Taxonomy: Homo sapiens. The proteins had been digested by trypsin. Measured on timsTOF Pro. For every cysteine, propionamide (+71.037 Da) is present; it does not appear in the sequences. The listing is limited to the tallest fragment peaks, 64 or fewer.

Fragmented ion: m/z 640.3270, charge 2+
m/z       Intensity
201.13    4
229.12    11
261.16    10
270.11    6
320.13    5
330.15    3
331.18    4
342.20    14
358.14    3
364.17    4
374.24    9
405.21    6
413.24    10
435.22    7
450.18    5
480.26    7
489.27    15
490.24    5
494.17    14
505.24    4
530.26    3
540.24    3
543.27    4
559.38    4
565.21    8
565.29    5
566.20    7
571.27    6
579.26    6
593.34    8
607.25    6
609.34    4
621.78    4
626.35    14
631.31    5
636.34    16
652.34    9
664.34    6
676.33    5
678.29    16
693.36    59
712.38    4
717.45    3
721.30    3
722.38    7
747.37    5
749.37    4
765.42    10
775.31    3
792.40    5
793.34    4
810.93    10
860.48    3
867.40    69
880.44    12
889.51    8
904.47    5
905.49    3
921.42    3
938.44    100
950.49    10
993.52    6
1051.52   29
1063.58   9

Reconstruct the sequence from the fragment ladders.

The precursor ion (m/z 640.3270, charge 2+) has a neutral mass of 1278.639 Da.

The y ions, taken from the C-terminus, build up from water plus a proton (19.018):
y2 261.16: +242.14 = perhaps E + L/I, or K + N (order unknown)
y3 374.24: +113.08 = L/I
y4 489.27: +115.03 = D
y5 636.34: +147.07 = F
y6 693.36: +57.02 = G
y7 867.40: +174.04 = C(+71.04)
y8 938.44: +71.04 = A
y9 1051.52: +113.08 = L/I
Delta (MH+ - last y): 228.13 = perhaps D + L/I, or E + V (order unknown)

Reading the b ions from the N-terminus, with a proton (1.007) as the start:
b2 229.12: +228.11 = perhaps D + L/I, or E + V, or M + P (order unknown)
b3 342.20: +113.08 = L/I
b4 413.24: +71.04 = A

Result: [228.11]LACGFDL[242.14], incomplete where a mass is shown. Mass does not tell L from I, so L stands for either.

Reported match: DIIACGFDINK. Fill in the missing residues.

DI accounts for the 228.11 gap (calc. 228.111).
NK accounts for the 242.14 gap (calc. 242.138).
The whole peptide comes to 1278.628 Da, against 1278.639 measured.

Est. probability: 99%
Matched peaks: y8 at 938.44 | y7 at 867.40 | y6 at 693.36 | y9 at 1051.52 | y5 at 636.34 | y4 at 489.27 | int CGFD at 494.17 | b3 at 342.20 | b2 at 229.12 | b4 at 413.24 | y2 at 261.16 | y3 at 374.24 | int ACGF at 450.18 | y6-NH3 at 676.33 | int GFD at 320.13 | parent-H2O++ at 631.31 | y8-NH3 at 921.42